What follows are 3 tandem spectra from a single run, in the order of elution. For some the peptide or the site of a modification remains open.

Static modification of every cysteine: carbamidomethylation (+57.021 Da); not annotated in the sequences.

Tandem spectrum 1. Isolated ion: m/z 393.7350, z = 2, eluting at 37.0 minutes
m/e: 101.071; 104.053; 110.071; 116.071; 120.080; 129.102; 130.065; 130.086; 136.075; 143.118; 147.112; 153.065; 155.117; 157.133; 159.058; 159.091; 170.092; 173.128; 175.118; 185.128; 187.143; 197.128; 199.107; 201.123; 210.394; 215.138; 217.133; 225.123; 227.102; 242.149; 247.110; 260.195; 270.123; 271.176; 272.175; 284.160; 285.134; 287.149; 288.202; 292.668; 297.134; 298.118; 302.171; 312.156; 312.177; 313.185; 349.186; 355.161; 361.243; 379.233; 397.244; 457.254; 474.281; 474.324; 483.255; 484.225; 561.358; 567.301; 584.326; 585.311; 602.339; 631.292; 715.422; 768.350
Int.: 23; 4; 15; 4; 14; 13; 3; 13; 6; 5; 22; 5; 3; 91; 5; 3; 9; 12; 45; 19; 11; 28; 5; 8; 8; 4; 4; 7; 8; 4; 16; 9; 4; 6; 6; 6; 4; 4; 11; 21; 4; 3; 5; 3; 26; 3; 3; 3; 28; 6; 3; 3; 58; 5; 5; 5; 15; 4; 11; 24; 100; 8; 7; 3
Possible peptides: unknown
Neutral mass: 785.455 Da

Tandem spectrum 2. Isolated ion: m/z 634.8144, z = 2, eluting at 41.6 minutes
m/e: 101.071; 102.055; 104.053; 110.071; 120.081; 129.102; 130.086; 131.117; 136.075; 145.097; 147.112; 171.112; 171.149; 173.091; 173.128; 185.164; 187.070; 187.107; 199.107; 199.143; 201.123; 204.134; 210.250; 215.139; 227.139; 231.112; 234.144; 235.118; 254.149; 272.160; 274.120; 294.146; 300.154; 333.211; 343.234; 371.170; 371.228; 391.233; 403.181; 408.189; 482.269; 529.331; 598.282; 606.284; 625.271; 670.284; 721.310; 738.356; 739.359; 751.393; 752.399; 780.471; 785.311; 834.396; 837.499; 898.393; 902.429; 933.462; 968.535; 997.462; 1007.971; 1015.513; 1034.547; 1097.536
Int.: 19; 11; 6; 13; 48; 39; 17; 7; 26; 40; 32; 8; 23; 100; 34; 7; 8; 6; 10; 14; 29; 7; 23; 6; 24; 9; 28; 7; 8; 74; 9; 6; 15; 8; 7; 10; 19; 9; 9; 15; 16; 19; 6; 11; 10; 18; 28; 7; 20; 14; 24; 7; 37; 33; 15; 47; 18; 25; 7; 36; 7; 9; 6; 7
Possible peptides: unassigned
Neutral mass: 1267.614 Da

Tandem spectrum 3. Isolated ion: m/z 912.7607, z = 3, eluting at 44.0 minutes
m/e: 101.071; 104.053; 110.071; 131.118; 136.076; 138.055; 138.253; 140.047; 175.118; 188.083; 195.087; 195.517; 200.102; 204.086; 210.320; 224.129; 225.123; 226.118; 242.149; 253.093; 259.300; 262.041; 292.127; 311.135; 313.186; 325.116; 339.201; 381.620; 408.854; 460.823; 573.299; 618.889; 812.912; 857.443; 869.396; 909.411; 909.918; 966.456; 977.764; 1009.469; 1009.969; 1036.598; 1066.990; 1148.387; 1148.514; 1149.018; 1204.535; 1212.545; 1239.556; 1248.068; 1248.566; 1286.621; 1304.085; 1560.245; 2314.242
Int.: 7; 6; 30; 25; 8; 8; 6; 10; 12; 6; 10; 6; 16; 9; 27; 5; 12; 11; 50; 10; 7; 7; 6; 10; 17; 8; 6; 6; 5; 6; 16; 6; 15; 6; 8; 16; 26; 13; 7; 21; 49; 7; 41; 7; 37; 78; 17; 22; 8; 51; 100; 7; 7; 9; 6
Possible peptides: unknown
Neutral mass: 2735.260 Da

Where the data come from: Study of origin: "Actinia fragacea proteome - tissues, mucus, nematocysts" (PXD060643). Origin (species): Actinia fragacea. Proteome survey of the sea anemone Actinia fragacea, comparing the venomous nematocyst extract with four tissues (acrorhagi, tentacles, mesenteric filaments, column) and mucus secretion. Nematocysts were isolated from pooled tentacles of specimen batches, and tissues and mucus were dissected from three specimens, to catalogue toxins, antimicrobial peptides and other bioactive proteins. Experimental condition: extract: SDT buffer protein extract, trypsin digest. Peptides were generated by digestion with trypsin. Analysis was carried out on Q Exactive HF.